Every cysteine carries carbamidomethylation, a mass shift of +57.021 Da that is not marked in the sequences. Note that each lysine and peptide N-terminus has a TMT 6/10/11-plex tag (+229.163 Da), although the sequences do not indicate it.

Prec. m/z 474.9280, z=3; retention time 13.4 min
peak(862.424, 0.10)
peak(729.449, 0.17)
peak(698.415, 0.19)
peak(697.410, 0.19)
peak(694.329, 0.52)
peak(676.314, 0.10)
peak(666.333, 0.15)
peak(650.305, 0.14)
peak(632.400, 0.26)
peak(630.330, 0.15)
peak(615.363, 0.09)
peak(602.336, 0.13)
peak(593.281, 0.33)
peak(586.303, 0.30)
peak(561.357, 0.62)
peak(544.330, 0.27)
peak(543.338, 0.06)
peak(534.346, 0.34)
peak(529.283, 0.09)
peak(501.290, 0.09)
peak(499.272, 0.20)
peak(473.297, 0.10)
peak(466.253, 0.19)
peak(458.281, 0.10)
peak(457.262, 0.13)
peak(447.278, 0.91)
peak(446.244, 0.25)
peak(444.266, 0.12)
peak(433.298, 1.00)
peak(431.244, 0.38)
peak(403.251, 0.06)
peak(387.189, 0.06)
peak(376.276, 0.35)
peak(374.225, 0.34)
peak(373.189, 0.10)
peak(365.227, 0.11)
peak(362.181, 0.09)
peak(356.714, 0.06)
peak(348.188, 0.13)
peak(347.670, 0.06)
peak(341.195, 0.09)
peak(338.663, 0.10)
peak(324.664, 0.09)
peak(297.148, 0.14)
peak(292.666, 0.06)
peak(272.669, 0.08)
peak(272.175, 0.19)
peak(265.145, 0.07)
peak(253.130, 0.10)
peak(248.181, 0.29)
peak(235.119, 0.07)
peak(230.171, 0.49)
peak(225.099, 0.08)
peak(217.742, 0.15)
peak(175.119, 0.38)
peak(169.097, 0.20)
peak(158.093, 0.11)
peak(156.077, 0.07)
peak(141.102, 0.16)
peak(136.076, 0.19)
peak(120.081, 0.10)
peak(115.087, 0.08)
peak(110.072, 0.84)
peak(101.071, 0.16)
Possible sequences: {"SEM(ox)TPAQGK": "99%"}
Modifications: oxidation on M3
Monoisotopic mass: 1421.7590 Da
Precursor mass error: +2.2 ppm
Explained intensity: 40%
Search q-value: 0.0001
Organism: Rattus norvegicus
Fragment assignments:
m/z 376.276: y1 +K
m/z 433.298: y2 +G
m/z 561.357: y3 +Q
m/z 632.400: y4 +A
m/z 729.449: y5 +P
m/z 365.227: y5^2+
m/z 446.244: b2 +SE
m/z 593.281: b3 +M(ox)
m/z 694.329: b4 +T
m/z 862.424: b6 +PA
m/z 544.330: y3-NH3
m/z 272.669: y3-NH3^2+
m/z 615.363: y4-NH3
m/z 356.714: y5-NH3^2+
m/z 529.283: b3-CH4SO
m/z 630.330: b4-CH4SO
m/z 676.314: b4-H2O
m/z 666.333: a4
m/z 101.071: immonium Q
m/z 230.171: tag ion

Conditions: The sample derives from Rattus norvegicus. Experimental condition: material: adenohypophysis; multiplexed conditions: negative control and GnRH (gonadorelin) treated. Digest: trypsin. The instrument was Q Exactive HF, and the fragmentation method was HCD.